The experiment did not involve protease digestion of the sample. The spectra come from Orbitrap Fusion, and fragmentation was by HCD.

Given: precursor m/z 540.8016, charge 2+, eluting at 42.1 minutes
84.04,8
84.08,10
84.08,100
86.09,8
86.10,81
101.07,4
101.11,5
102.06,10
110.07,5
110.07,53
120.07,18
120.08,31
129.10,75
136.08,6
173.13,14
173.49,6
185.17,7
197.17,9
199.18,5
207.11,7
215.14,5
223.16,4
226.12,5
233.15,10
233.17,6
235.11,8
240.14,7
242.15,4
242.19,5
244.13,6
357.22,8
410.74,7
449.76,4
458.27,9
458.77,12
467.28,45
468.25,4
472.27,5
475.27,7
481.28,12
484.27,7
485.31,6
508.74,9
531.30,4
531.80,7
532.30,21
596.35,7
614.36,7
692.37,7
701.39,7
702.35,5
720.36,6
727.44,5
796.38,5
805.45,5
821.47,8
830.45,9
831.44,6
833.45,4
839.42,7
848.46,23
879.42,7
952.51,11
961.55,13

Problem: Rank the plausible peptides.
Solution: KLDKESFLT [99%]

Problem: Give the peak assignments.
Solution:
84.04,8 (immonium E-18)
84.08,10 (unassigned)
84.08,100 (immonium K-17)
86.09,8 (unassigned)
86.10,81 (immonium L/I)
101.07,4 (unassigned)
101.11,5 (a1)
102.06,10 (y1-18)
110.07,5 (unassigned)
110.07,53 (unassigned)
120.07,18 (y1)
120.08,31 (immonium F)
129.10,75 (unassigned)
136.08,6 (unassigned)
173.13,14 (unassigned)
173.49,6 (unassigned)
185.17,7 (unassigned)
197.17,9 (unassigned)
199.18,5 (unassigned)
207.11,7 (unassigned)
215.14,5 (y2-18)
223.16,4 (unassigned)
226.12,5 (unassigned)
233.15,10 (y2)
233.17,6 (unassigned)
235.11,8 (unassigned)
240.14,7 (unassigned)
242.15,4 (unassigned)
242.19,5 (b2)
244.13,6 (unassigned)
357.22,8 (b3)
410.74,7 (unassigned)
449.76,4 (unassigned)
458.27,9 (unassigned)
458.77,12 (unassigned)
467.28,45 (unassigned)
468.25,4 (unassigned)
472.27,5 (b8-18^2)
475.27,7 (unassigned)
481.28,12 (b8^2)
484.27,7 (unassigned)
485.31,6 (b4)
508.74,9 (unassigned)
531.30,4 (unassigned)
531.80,7 (precursor-18^2)
532.30,21 (unassigned)
596.35,7 (b5-18)
614.36,7 (b5)
692.37,7 (unassigned)
701.39,7 (b6)
702.35,5 (unassigned)
720.36,6 (unassigned)
727.44,5 (unassigned)
796.38,5 (unassigned)
805.45,5 (unassigned)
821.47,8 (unassigned)
830.45,9 (b7-18)
831.44,6 (b7-17)
833.45,4 (unassigned)
839.42,7 (y7)
848.46,23 (b7)
879.42,7 (unassigned)
952.51,11 (y8)
961.55,13 (b8)

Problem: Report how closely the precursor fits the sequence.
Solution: By calculation the m/z is 540.8004, which means an error of +2.2 ppm.